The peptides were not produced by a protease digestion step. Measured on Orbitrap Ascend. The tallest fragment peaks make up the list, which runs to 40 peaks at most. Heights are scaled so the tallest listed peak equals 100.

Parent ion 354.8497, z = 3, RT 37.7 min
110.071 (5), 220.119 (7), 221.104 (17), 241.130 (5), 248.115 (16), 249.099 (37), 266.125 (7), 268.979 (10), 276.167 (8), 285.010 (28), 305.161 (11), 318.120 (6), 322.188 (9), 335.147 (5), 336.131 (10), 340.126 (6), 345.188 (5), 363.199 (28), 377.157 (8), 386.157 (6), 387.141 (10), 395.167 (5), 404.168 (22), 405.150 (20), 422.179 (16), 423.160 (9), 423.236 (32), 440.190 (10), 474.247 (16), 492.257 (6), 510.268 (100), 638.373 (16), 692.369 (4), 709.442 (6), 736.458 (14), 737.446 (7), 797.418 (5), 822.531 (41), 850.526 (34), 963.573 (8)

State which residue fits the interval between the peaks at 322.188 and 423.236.
A gap of 101.048 fits threonine (T), residue mass 101.048.

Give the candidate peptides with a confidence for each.
1) QHSSLSTRF: firm

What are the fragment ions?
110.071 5 imm H
220.119 7 unknown
221.104 17 unknown
241.130 5 unknown
248.115 16 b2-H2O
249.099 37 b2-NH3
266.125 7 b2
268.979 10 unknown
276.167 8 unknown
285.010 28 unknown
305.161 11 y2-NH3
318.120 6 unknown
322.188 9 y2
335.147 5 b3-H2O
336.131 10 b3-NH3
340.126 6 unknown
345.188 5 internal STR
363.199 28 unknown
377.157 8 unknown
386.157 6 unknown
387.141 10 unknown
395.167 5 unknown
404.168 22 unknown
405.150 20 unknown
422.179 16 b4-H2O
423.160 9 b4-NH3
423.236 32 y3
440.190 10 b4
474.247 16 unknown
492.257 6 y4-H2O
510.268 100 y4
638.373 16 unknown
692.369 4 y6-H2O
709.442 6 unknown
736.458 14 unknown
737.446 7 unknown
797.418 5 y7
822.531 41 unknown
850.526 34 unknown
963.573 8 unknown

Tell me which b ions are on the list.
b2 and b4.

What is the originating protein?
Thioredoxin domain-containing protein 15 (TXNDC15, Q96J42), residues 249 to 257.